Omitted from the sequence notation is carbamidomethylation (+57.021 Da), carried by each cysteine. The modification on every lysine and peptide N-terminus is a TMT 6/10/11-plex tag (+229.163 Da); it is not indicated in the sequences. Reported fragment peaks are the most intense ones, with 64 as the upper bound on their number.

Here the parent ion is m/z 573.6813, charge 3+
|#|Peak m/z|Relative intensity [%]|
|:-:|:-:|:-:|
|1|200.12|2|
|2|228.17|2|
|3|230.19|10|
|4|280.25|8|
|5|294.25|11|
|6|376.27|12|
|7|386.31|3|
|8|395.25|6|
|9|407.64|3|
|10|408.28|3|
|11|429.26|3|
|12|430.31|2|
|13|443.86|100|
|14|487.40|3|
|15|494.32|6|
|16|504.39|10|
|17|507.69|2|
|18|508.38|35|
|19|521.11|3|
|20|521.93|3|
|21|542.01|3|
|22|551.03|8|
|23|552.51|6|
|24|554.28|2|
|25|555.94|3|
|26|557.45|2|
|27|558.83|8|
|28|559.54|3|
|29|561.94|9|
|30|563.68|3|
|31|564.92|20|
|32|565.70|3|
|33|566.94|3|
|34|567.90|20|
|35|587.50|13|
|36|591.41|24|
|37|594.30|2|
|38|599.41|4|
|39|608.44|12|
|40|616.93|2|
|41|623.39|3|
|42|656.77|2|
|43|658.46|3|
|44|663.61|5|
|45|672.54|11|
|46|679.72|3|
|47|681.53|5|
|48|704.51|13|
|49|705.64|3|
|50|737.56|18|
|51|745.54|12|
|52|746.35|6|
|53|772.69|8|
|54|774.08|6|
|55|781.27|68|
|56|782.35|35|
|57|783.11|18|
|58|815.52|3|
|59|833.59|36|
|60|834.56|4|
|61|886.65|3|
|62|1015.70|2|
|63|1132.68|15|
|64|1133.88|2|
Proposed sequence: KPSDELSQK
Posterior probability: 0.99
Chemical formula: C67[13C]12H134N15[15N]3O23 | Calculated mass: 1718.0183 Da | Precursor mass error: +2.2 ppm | Cleavages seen: 7 of 8 | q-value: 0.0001 | Organism: Homo sapiens | Precursor neutral mass: 1718.022 Da
Explained peaks: b4^2 443.86; y5 833.59; b5^2 508.38; y3 591.41; p-H2O^3 567.90; b6^2 564.92; y8 1132.68; y4 704.51; b1 587.50; b7^2 608.44; y1 376.27; b1^2 294.25; b8^2 672.54; y2 504.39; y5 M+1 834.56; b7-H2O^2 599.41; y5-H2O 815.52; a1 559.54; y8^2 566.94; y4 M+1 705.64; b4 886.65; b3^2 386.31; y2-NH3 487.40; b5 1015.70

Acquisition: Sample from Homo sapiens. Sample conditions: run type: fraction series; strain: Jurkat; material: cells; health: T-cell acute lymphoblastic leukemia cell line; time: 4 hours; tmt channels: vehicle (DMSO) x3, ALV1 1 µM, ALV2 1 µM; fraction: 12. The sample was digested using trypsin. Acquisition: CID on Orbitrap Fusion Lumos. Fragment m/z values are accurate only to about 0.5.